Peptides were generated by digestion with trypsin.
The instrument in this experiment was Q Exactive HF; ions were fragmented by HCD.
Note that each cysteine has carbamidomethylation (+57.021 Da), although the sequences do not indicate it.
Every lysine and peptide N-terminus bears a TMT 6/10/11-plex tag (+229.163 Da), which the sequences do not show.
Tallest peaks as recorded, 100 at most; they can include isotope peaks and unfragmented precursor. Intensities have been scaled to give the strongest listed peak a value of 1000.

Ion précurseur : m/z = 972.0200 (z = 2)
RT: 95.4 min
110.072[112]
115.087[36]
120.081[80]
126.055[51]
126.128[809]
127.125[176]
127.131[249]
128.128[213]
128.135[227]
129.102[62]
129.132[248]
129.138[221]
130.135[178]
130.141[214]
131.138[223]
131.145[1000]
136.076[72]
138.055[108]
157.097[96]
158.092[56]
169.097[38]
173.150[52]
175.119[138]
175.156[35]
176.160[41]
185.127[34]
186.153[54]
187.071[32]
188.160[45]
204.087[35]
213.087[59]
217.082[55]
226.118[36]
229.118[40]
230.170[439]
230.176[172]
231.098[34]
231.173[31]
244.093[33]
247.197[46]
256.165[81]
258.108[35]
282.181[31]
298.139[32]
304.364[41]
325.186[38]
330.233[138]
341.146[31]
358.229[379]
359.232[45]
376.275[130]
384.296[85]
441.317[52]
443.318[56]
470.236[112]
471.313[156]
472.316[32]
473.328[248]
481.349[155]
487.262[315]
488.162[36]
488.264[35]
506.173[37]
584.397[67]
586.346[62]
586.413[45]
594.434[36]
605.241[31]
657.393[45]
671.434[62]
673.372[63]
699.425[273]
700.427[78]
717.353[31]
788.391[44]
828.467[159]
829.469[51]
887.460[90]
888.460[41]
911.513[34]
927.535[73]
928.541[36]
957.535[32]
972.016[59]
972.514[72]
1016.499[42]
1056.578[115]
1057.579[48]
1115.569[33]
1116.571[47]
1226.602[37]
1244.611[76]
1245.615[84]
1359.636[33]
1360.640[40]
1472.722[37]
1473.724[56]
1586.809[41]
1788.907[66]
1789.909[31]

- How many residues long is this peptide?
  Residue count: 16.

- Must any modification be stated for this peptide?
  None to report.

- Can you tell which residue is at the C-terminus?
  It is arginine (R).

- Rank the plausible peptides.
  1) QLLDEVEVATEPAGSR: confident

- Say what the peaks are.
  175.12 (y1) | 487.26 (y5) | 717.35 (y7) | 788.39 (y8) | 887.46 (y9) | 1016.50 (y10) | 1115.57 (y11) | 1244.61 (y12) | 1359.64 (y13) | 1472.72 (y14) | 358.23 (b1) | 471.31 (b2) | 584.40 (b3) | 699.43 (b4) | 828.47 (b5) | 927.54 (b6) | 1056.58 (b7) | 158.09 (y1-NH3) | 470.24 (y5-NH3) | 1226.60 (y12-H2O) | 330.23 (a1) | 443.32 (a2) | 671.43 (a4) | 972.02 (precursor^2) | 226.12 (internal PAG) | 298.14 (internal EPA) | 230.17 (whole tag) | 126.13 (reporter) | 127.13 (reporter) | 127.13 (reporter) | 128.13 (reporter) | 128.14 (reporter) | 129.13 (reporter) | 129.14 (reporter) | 130.14 (reporter) | 130.14 (reporter) | 131.14 (reporter) | 131.15 (reporter) | 231.17 (whole tag isotope) | 359.23 (b1 isotope) | 472.32 (b2 isotope) | 488.26 (y5 isotope) | 700.43 (b4 isotope) | 829.47 (b5 isotope) | 888.46 (y9 isotope) | 928.54 (b6 isotope) | 972.51 (precursor^2 isotope) | 1057.58 (b7 isotope) | 1245.62 (y12 isotope) | 1360.64 (y13 isotope) | 1473.72 (y14 isotope)

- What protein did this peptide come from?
  Immunoglobulin-binding protein 1 (IGBP1, P78318), residues 21 to 36.